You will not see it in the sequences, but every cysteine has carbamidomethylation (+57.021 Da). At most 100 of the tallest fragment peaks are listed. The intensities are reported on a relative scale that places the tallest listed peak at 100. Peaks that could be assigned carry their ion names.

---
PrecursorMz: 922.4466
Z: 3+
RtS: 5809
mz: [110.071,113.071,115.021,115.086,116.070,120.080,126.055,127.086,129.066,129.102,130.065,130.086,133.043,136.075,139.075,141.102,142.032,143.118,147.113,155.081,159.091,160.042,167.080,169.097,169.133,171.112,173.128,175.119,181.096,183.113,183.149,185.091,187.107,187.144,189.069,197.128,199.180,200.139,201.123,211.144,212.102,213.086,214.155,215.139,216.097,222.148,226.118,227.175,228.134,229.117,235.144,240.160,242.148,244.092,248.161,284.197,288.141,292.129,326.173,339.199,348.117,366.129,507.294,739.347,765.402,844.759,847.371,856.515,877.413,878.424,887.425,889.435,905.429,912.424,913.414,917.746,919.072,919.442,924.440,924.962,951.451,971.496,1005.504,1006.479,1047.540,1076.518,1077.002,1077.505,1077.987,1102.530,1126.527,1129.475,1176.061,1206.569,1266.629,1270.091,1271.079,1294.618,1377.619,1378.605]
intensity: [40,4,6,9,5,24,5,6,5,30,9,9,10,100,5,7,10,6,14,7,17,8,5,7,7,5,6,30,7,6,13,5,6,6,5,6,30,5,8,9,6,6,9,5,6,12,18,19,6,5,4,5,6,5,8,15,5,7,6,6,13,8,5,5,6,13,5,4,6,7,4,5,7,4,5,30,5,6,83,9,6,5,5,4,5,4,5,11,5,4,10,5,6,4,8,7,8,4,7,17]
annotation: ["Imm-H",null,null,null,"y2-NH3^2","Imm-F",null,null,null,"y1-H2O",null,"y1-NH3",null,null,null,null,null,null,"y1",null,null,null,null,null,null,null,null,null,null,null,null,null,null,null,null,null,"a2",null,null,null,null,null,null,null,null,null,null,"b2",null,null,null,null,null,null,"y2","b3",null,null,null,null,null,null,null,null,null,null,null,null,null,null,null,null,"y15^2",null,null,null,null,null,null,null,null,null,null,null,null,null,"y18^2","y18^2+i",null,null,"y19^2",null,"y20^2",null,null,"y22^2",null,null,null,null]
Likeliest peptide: LLGMVVDVENLFM(+15.99)SVHKEEDTDTK
Estimated confidence: high, 90%
Chemical formula: C119H193N29O42S2
Mass error: -4.3 ppm
Explained intensity: 24%
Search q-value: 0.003
Source protein: Histone acetyltransferase KAT2A (KAT2A, Q92830)
Protein's organism: Homo sapiens
Precursor neutral mass: 2764.318 Da

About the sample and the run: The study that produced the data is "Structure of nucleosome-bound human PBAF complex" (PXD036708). The origin of the sample is Homo sapiens. The sample: strain: Expi293F; material: purified recombinant PBAF complex bound to acetylated nucleosome; treatment: DSS cross-linking with ADP-BeF3. Enzyme used for proteolysis: trypsin. Instrument: Q Exactive, HCD.